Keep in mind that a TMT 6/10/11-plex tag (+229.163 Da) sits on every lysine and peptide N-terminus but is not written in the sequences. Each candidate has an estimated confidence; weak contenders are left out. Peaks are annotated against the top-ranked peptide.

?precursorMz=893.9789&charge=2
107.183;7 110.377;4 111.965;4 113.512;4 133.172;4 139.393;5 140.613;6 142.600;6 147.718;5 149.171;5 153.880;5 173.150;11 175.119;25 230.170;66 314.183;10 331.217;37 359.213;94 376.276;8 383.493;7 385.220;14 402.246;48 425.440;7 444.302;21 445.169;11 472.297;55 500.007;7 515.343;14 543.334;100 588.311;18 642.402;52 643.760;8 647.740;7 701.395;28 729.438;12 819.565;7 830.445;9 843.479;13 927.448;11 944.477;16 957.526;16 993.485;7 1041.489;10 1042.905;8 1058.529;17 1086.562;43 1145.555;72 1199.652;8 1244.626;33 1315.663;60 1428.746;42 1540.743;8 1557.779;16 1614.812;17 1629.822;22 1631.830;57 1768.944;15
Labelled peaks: {"y1 +R": 175.12, "y4 +AGV": 402.25, "y6 +GE": 588.31, "y7 +I": 701.40, "y8 +E": 830.45, "y9 +N": 944.48, "y10 +N": 1058.53, "y11 +S": 1145.56, "y12 +V": 1244.63, "y13 +A": 1315.66, "y14 +L": 1428.75, "b1 +E": 359.21, "b2 +L": 472.30, "b3 +A": 543.33, "b4 +V": 642.40, "b5 +S": 729.44, "b6 +N": 843.48, "b7 +N": 957.53, "b8 +E": 1086.56, "b9 +I": 1199.65, "y3-NH3": 314.18, "y4-NH3": 385.22, "y9-NH3": 927.45, "y10-NH3": 1041.49, "a1": 331.22, "a2": 444.30, "a3": 515.34, "internal-SNNE": 445.17, "tag ion": 230.17}
Matches:
1. ELAVSNNEIGEAGVR, firm, 99%
Mods: only the fixed ones
Elemental formula: C72[13C]4H128N21[15N]O27
Calculated mass: 1785.9424 Da
Precursor mass error: +0.5 ppm
Intensity explained: 78%
Bonds covered: 11 of 14
Protein's organism: Canis lupus
Stretches of unproven order: G10-E11, A12-V14

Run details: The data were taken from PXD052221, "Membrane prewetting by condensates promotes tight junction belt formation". This one is from Canis lupus familiaris. Cleaved with trypsin. What were the spectra measured on? Orbitrap Fusion Lumos.